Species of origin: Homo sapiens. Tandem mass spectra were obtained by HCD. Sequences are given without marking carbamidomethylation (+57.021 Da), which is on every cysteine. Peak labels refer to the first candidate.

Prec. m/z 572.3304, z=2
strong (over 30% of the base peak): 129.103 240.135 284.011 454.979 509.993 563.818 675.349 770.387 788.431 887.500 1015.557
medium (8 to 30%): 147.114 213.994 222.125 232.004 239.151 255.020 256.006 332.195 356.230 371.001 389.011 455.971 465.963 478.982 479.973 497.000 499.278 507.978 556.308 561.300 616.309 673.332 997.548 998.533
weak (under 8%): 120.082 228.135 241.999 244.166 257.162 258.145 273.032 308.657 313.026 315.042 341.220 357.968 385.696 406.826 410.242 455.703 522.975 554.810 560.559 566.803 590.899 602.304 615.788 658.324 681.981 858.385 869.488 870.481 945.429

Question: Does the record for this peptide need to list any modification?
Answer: No, none to report.

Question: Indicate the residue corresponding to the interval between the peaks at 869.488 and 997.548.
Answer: A residue mass of 128.059, that of glutamine (Q), matches the observed gap of 128.060.

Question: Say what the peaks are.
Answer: y1 +K (147.114); y3 +GQ (332.195); y5 +TQ (561.300); y6 +N (675.349); y7 +L (788.431); y8 +V (887.500); y9 +Q (1015.557); b2 +KQ (257.162); b3 +V (356.230); b8 (869.488); b9 +Q (997.548); b9^2 (499.278); y1-H2O (129.103); y2-NH3 (258.145); y6-NH3 (658.324); y8-NH3 (870.481); y9-NH3 (998.533); b2-H2O (239.151); b2-NH3 (240.135); precursor-NH3^2 (563.818); int. QV (228.135); int. QVL (341.220)

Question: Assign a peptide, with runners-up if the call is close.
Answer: KQVLNTQGQK
Probability: 0.99
Other contenders: n/a

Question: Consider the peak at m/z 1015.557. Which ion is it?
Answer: For m/z 1015.557, the assignment is y9: the last 9 residues (QVLNTQGQK), charge 1+.

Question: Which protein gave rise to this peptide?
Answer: Rho GTPase-activating protein 7 (DLC1, Q96QB1), residues 125 to 134.